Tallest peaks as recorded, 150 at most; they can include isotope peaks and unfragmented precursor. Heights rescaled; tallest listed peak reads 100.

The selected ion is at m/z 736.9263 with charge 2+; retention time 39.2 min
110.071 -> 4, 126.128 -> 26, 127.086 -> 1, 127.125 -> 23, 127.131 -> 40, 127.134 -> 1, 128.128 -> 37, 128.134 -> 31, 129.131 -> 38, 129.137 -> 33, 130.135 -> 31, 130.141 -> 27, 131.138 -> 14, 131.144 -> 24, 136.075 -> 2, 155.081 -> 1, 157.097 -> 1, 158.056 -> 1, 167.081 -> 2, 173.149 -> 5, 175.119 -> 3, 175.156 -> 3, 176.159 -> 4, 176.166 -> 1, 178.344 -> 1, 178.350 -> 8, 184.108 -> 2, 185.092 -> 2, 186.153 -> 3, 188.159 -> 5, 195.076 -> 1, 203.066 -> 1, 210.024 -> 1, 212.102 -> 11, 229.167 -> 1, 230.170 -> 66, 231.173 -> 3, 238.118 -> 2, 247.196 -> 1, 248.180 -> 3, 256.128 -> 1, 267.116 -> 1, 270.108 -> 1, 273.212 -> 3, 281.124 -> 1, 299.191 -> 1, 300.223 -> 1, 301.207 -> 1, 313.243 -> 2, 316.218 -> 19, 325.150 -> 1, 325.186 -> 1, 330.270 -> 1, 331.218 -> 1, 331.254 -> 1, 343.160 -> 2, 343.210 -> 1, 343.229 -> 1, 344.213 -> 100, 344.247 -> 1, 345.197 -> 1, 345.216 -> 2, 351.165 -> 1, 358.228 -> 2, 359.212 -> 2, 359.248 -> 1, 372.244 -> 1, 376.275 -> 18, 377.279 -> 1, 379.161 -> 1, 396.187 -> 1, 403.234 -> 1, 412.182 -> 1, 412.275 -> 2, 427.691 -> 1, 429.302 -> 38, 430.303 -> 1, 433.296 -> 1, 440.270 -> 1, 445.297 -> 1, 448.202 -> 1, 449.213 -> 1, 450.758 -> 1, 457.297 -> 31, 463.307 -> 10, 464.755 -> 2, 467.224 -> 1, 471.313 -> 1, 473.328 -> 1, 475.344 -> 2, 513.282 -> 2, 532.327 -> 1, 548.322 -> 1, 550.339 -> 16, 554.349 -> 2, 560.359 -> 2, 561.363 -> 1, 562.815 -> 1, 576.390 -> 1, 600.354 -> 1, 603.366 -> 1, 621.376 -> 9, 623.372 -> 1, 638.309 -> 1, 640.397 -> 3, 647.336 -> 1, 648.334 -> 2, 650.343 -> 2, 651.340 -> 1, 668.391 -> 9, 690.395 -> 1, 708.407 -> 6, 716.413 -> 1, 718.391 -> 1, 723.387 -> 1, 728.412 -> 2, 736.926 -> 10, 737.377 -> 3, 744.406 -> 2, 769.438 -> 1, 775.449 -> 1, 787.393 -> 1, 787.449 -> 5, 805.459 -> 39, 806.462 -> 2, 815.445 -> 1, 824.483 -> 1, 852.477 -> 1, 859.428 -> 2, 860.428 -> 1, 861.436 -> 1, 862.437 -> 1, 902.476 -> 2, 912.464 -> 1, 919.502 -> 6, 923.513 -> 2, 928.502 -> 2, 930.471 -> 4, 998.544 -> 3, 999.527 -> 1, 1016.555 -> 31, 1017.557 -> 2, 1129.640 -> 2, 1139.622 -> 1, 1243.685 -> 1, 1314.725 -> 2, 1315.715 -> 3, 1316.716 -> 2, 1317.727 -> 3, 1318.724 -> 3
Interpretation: [TMT6plex]-NIPNPSASSK[TMT6plex]
P(correct): 99%
Formula: C58[13C]8H111N15[15N]2O20
Monoisotopic mass: 1471.8400 Da
Bond coverage: 9 of 9
Source protein: Putative Polycomb group protein ASXL2 (ASXL2, Q76L83)
Protein's organism: Homo sapiens
Measured neutral mass: 1471.838 Da
Order not shown by the fragments: none
What each peak is: reporter 126.13 | reporter 127.13 | reporter 127.13 | reporter 127.13 | reporter 128.13 | reporter 128.13 | reporter 129.13 | reporter 129.14 | reporter 130.14 | reporter 130.14 | reporter 131.14 | reporter 131.14 | PS-28 internal 157.10 | PS-18 internal 167.08 | PN-28 internal 184.11 | PS internal 185.09 | PN internal 212.10 | tag ion 230.17 | tag ion M+1 231.17 | PSA-18 internal 238.12 | PSA internal 256.13 | a1 316.22 | IPN internal 325.19 | PSAS internal 343.16 | b1 344.21 | b1 M+1 345.22 | y1-17 359.25 | y1 376.28 | y1 M+1 377.28 | PNPS internal 396.19 | y6(2+) 403.23 | a2 429.30 | a2 M+1 430.30 | b2-17 440.27 | y2-18 445.30 | b2 457.30 | y2 463.31 | PNPSA internal 467.22 | y3-18 532.33 | y3 550.34 | b3 554.35 | y4-18 603.37 | y4 621.38 | a4 640.40 | b4 668.39 | y5-18 690.40 | y5 708.41 | parent-17(2+) 728.41 | parent(2+) 736.93 | y6-18 787.45 | y6 805.46 | y6 M+1 806.46 | a6 824.48 | b6 852.48 | y7-17 902.48 | y7 919.50 | b7 923.51 | y8-18 998.54 | y8-17 999.53 | y8 1016.56 | y8 M+1 1017.56 | y9 1129.64

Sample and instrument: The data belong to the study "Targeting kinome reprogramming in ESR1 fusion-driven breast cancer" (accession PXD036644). The study's record names Homo sapiens and Mus musculus. Conditions of this sample: material: patient-derived xenograft tumor; clinical group: ER-positive breast cancer; fraction: 05. Protease used: trypsin. The instrument was LTQ Orbitrap, and the fragmentation method was HCD.